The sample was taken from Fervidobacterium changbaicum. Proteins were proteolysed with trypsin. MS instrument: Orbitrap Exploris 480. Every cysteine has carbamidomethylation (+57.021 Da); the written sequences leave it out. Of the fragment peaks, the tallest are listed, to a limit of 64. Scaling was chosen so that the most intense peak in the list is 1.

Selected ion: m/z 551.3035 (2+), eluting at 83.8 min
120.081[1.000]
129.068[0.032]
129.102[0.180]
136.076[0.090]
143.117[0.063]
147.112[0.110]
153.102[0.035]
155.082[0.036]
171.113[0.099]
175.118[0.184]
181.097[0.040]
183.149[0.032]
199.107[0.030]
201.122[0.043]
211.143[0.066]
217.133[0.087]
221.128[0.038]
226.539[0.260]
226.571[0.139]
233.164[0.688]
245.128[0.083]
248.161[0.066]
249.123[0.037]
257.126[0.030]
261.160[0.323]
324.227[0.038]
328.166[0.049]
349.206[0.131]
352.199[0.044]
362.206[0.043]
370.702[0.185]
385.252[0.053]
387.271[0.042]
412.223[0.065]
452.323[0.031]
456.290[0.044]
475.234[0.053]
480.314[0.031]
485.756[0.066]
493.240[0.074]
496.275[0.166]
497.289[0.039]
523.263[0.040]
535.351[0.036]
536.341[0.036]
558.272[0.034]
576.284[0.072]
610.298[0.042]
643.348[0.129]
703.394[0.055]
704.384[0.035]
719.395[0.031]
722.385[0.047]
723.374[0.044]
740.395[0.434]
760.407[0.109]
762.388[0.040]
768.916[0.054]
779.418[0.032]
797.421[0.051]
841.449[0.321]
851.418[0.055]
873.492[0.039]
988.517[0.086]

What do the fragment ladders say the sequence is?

The uncharged mass of the precursor at m/z 551.3035 (2+) is 1100.592 Da.

y series (read from the C-terminus; start 19.018, water plus a proton):
y1 147.112: +128.094 = K
y2 248.161: +101.049 = T
y3 349.206: +101.045 = T
y4 496.275: +147.069 = F
y5 643.348: +147.073 = F
y6 740.395: +97.047 = P
y7 841.449: +101.054 = T
y8 988.517: +147.068 = F
Going from the last y ion to the whole peptide (MH+): 113.08 = L/I

b fragments, read from the N-terminus, starting with one proton (1.007):
b2 261.160: +260.153 = possibly F + L/I
b3 362.206: +101.046 = T

For the matched peptide, LFTPFFTTK, the calculated mass is 1100.591 Da. The ladders do not distinguish L from I.

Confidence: near certain
What each peak is: Imm-F at 120.08, y1-H2O at 129.10, y1 at 147.11, internal-TP-CO at 171.11, internal-TP-H2O at 181.10, internal-TP at 199.11, internal-PF-CO at 217.13, internal-FT-CO at 221.13, a2 at 233.16, internal-PF at 245.13, y2 at 248.16, internal-FT at 249.12, b2 at 261.16, y3 at 349.21, b3 at 362.21, y6(2+) at 370.70, y7-H2O(2+) at 412.22, y8-H2O(2+) at 485.76, y4 at 496.28, y5 at 643.35, y6-H2O at 722.39, y6-NH3 at 723.37, y6 at 740.40, y7 at 841.45, y8 at 988.52